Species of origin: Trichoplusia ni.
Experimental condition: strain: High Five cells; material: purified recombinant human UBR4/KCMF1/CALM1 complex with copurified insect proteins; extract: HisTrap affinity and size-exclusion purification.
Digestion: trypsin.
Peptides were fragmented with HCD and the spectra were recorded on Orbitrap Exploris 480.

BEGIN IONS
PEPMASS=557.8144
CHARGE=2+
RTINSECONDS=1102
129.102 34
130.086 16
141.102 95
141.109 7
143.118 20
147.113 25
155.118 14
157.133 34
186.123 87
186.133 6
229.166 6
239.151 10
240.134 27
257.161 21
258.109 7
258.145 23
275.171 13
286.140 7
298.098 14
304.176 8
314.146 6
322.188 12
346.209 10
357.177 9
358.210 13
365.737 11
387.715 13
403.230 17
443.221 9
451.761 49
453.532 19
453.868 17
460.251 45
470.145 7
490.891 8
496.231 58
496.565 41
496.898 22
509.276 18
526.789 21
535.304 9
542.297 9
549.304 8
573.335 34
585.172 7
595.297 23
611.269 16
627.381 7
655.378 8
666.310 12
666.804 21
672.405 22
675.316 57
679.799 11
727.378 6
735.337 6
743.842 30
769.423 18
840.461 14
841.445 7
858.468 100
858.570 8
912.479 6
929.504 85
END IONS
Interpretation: (cam)-KAGEVIGGAQK (more likely than not) / K(cam)AGEVIGGAQK (less likely)
Same sequence; the site is what is uncertain.
Protein: Perilipin-4-like isoform X1 (LOC113502218, A0A7E5WFK9)
Taxon: Trichoplusia ni
Assigned peaks under the best match:
* 129.102 = y1-H2O
* 130.086 = y1-NH3
* 147.113 = y1
* 186.123 = b1
* 229.166 = a2
* 239.151 = b2-H2O
* 240.134 = b2-NH3
* 257.161 = b2
* 258.109 = int AGE
* 258.145 = y2-NH3
* 275.171 = y2
* 286.140 = int GEV
* 314.146 = int GGAQ
* 346.209 = y3
* 357.177 = int AGEV
* 403.230 = y4
* 443.221 = b4
* 460.251 = y5
* 542.297 = b5
* 549.304 = precursor-NH3 2+
* 573.335 = y6
* 627.381 = a6
* 655.378 = b6
* 672.405 = y7
* 769.423 = b8
* 840.461 = b9
* 841.445 = y9-NH3
* 858.468 = y9
* 912.479 = y10-NH3
* 929.504 = y10